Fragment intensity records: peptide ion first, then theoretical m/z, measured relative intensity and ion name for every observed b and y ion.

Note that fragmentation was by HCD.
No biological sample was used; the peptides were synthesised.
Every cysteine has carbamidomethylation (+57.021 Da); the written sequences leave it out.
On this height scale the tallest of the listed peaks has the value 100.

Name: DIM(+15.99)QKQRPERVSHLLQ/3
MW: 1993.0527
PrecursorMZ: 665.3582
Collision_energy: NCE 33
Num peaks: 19
147.076 100 y1
229.118 12 b2
260.160 41 y2
376.154 4 b3
458.737 1 b7^2
510.303 2 y4
597.336 2 y5
617.854 3 y10^2
649.835 2 b10^2
681.884 8 y11^2
742.886 5 b12^2
745.931 11 y12^2
809.960 17 y13^2
811.415 67 b13^2
867.957 32 b14^2
883.478 14 y14^2
916.467 3 b7
924.499 19 b15^2
1078.600 3 y9

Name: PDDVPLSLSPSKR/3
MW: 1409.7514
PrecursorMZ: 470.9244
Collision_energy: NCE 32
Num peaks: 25
175.119 24 y1
213.087 10 b2
244.153 29 y4^2
287.669 25 y5^2
303.214 3 y2
328.114 36 b3
344.211 3 y6^2
387.727 8 y7^2
390.246 12 y3
427.182 58 b4
444.269 3 y8^2
487.299 100 y4
492.795 46 y9^2
524.235 29 b5
542.330 4 y10^2
574.331 80 y5
599.843 2 y11^2
637.319 11 b6
657.357 6 y12^2
687.415 25 y6
724.351 13 b7
774.447 50 y7
837.435 1 b8
887.531 9 y8
984.584 14 y9

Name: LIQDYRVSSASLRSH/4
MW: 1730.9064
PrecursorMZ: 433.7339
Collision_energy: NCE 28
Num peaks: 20
156.077 45 y1
227.175 29 b2
300.167 19 y5^2
335.685 13 y6^2
379.201 10 y7^2
399.210 10 y3
421.558 97 y11^3
422.717 6 y8^2
459.901 29 y12^3
502.587 100 y13^3
512.294 16 y4
540.281 42 y14^3
550.302 6 y10^2
599.326 45 y5
631.834 52 y11^2
670.363 16 y6
689.347 77 y12^2
753.376 42 y13^2
757.395 13 y7
844.427 6 y8

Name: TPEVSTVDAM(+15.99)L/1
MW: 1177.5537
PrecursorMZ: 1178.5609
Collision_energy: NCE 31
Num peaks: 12
199.108 33 b2
279.137 37 y2
328.150 86 b3
350.174 15 y3
427.219 100 b4
465.201 8 y4
514.251 41 b5
615.298 24 b6
714.367 16 b7
829.394 68 b8
900.431 27 b9
1047.466 9 b10